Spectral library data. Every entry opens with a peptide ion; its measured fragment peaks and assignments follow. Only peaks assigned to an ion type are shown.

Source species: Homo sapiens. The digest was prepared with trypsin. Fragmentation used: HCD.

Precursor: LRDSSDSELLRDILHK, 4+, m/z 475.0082
102.055 : 26 immonium E
110.071 : 100 immonium H
129.102 : 34 y1-18
130.086 : 22 y1-17
147.113 : 33 y1
175.071 : 12 SS internal
189.086 : 15 SE-28 internal
203.066 : 10 DS internal
217.081 : 14 SE internal
253.166 : 20 b2-17
271.139 : 21 b5-18^2
284.172 : 28 y2
337.659 : 15 b6^2
385.219 : 20 b3
397.253 : 11 y3
438.772 : 11 y7-18^2
447.779 : 39 y7^2
454.239 : 12 b4-18
472.250 : 42 b4
495.315 : 21 y8-18^2
504.321 : 79 y8^2
510.338 : 11 y4
531.290 : 13 a5
541.273 : 26 b5-18
559.282 : 52 b5
559.836 : 22 y9-18^2
568.843 : 35 y9^2
603.351 : 18 y10-18^2
612.358 : 73 y10^2
660.863 : 16 y11-18^2
669.868 : 41 y11^2
674.309 : 68 b6
743.329 : 16 b7-18
761.344 : 11 b7
890.381 : 16 b8
Certainty: firm

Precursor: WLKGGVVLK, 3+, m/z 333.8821
129.102 : 100 y1-18
130.086 : 30 y1-17
147.112 : 43 y1
159.091 : 48 immonium W
214.118 : 11 GGV internal
242.185 : 9 y2-18
260.195 : 30 y2
313.184 : 12 GGVV internal
328.206 : 20 prec-17^3
342.222 : 8 y7-17^2
350.737 : 15 y7^2
359.263 : 15 y3
407.279 : 13 y8^2
411.234 : 7 b3-17
525.279 : 15 b5-17
572.374 : 51 y6
624.349 : 5 b6-17
700.468 : 10 y7
Certainty: firm

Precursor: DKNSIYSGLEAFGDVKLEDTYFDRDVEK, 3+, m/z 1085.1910
120.080 : 16 immonium F
129.102 : 66 y1-18
136.075 : 11 immonium Y
147.112 : 13 y1
226.118 : 43 b2-18
244.128 : 43 b2
315.165 : 15 y5-17^2
340.159 : 12 b3-18
358.171 : 37 b3
427.192 : 13 b4-18
445.203 : 19 b4
530.293 : 20 a5
540.276 : 32 b5-18
541.266 : 24 b5-17
558.288 : 42 b5
646.350 : 30 y5
703.343 : 14 b6-18
721.349 : 19 b6
829.395 : 10 y13^2
878.937 : 27 y14^2
879.441 : 32 y14^2 M+1
908.455 : 11 y7
1038.492 : 11 y17^2
1041.500 : 13 b19^2
1046.840 : 12 y27^3
1071.503 : 10 y8
1079.184 : 17 prec-18^3
1079.511 : 57 prec-17^3
1107.537 : 11 b10
1138.540 : 15 y19^2
1139.038 : 24 y19^2 M+1
1172.559 : 35 y9
1195.081 : 11 y20^2
1223.593 : 35 y21^2
1258.598 : 11 y22-17^2
1267.114 : 39 y22^2
1267.607 : 77 y22^2 M+1
1287.568 : 15 y10
1339.625 : 13 y23-18^2
1348.623 : 100 y23^2
1382.633 : 10 b13
1405.166 : 13 y24^2
1416.622 : 16 y11
1417.631 : 17 y11 M+1
1448.689 : 24 y25^2
1497.677 : 20 b14
1505.740 : 24 y26^2
1529.727 : 30 y12
Certainty: firm

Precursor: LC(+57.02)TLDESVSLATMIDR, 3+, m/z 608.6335
102.055 : 13 immonium E
104.053 : 9 immonium M
175.118 : 47 y1
274.120 : 18 b2
375.168 : 11 b3
403.228 : 22 y3
534.269 : 36 y4
603.284 : 13 b5
635.315 : 80 y5
688.342 : 16 y6-18
706.353 : 100 y6
732.321 : 12 b6
801.334 : 24 b7-18
819.435 : 16 y7
888.463 : 17 y8-18
906.470 : 58 y8
987.443 : 19 b9-18
Certainty: firm

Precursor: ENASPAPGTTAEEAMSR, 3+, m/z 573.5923
131.081 : 6 AS-28 internal
141.102 : 11 PA-28 internal
145.097 : 11 TA-28 internal
155.081 : 15 PG internal
159.076 : 6 AS internal
169.097 : 16 PA internal
173.092 : 13 TA internal
175.119 : 20 y1
185.092 : 6 SP internal
201.087 : 16 AE internal
226.082 : 40 b2-18
238.119 : 16 ASP-18 internal
244.093 : 20 b2
256.128 : 21 ASP internal
262.151 : 37 y2
297.119 : 42 b3-18
327.167 : 5 ASPA internal
384.151 : 61 b4-18
393.191 : 48 y3
402.162 : 13 b4
464.229 : 72 y4
481.205 : 6 b5-18
552.239 : 19 b6-18
557.253 : 27 PGTTAE internal
566.259 : 35 y11-18^2
570.254 : 33 b6
575.266 : 17 y11^2
593.270 : 70 y5
650.303 : 14 y13-18^2
722.313 : 100 y6
793.350 : 46 y7
894.400 : 21 y8
1131.510 : 12 y11-18
Certainty: firm